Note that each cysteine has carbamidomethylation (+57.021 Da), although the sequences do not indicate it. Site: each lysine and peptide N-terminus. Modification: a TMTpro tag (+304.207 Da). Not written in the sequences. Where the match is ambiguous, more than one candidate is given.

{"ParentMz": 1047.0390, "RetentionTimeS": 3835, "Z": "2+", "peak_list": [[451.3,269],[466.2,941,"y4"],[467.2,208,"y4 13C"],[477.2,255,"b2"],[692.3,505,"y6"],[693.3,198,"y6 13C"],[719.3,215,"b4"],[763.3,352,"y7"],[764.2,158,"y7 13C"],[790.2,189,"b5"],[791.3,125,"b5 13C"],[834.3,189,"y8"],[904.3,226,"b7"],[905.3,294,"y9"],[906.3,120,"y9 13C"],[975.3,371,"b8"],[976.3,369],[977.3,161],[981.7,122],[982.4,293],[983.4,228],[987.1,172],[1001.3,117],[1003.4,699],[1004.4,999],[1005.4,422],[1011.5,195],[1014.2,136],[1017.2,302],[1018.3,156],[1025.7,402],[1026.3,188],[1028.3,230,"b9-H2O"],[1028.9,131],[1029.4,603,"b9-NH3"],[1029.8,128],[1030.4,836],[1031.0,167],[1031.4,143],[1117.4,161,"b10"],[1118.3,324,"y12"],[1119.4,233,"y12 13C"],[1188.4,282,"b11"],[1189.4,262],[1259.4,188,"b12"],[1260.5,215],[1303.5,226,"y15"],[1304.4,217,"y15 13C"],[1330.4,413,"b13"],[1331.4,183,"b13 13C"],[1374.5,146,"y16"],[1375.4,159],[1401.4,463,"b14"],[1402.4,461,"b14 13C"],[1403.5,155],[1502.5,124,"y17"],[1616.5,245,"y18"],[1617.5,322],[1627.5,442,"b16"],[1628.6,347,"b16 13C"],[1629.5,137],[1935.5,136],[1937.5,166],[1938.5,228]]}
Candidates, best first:
  GDNQAGGAAAAAAAPEPPPR (almost certain)
Formula: C82[13C]7H142N26[15N]2O30 | Calculated monoisotopic mass: 2092.0622 Da | Share of listed intensity explained: 53% | Bonds covered: 12 of 19 | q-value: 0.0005 | From protein: Insulin receptor substrate 4 (IRS4, O14654) | Position in protein: 1199-1218 | Residues whose order the peaks leave open: G1-D2, P15-E16, P17-R20

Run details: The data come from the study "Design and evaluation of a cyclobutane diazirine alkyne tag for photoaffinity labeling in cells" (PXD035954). The sample analysed here came from Homo sapiens. The peptides result from digestion with trypsin. Run on Orbitrap Fusion Lumos, fragmented with CID. Fragments were measured at unit resolution, so match them within 0.5 m/z.